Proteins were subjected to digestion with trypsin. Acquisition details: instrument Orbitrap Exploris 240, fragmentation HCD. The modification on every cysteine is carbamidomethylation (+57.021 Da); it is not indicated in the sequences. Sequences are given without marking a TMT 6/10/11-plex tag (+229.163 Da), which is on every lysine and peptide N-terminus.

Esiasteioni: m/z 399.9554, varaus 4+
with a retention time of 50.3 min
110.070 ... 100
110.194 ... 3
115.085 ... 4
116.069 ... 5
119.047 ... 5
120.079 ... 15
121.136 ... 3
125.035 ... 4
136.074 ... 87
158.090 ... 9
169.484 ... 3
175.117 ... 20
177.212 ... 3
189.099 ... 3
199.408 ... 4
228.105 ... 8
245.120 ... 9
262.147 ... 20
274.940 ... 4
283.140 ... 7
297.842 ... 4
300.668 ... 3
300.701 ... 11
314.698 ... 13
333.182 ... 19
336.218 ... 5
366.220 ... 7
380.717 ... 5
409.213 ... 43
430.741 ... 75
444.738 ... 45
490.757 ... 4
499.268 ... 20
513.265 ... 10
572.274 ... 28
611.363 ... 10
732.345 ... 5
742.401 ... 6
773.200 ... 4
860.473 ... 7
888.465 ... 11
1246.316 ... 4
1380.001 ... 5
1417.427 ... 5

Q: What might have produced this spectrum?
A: LREMEHYFSR [0.99]

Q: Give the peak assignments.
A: 175.117 (y1+) | 262.147 (y2+) | 409.213 (y3+) | 572.274 (y4+) | 314.698 (b3++) | 888.465 (b5+) | 444.738 (b5++) | 513.265 (b6++) | 158.090 (y1-NH3+) | 245.120 (y2-NH3+) | 611.363 (b3-NH3+) | 742.401 (b4-NH3+) | 860.473 (a5+) | 110.070 (imm. H) | 120.079 (imm. F) | 136.074 (imm. Y)

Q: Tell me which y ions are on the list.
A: y1, y2, y3 and y4.

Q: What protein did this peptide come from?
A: Phosphoacetylglucosamine mutase (Pgm3, Q9CYR6), residues 221 to 230.

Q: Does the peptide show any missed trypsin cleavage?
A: 1 (after R2).

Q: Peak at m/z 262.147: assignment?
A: m/z 262.147 is identified as y2+, representing the last 2 residues (SR), charge 1+.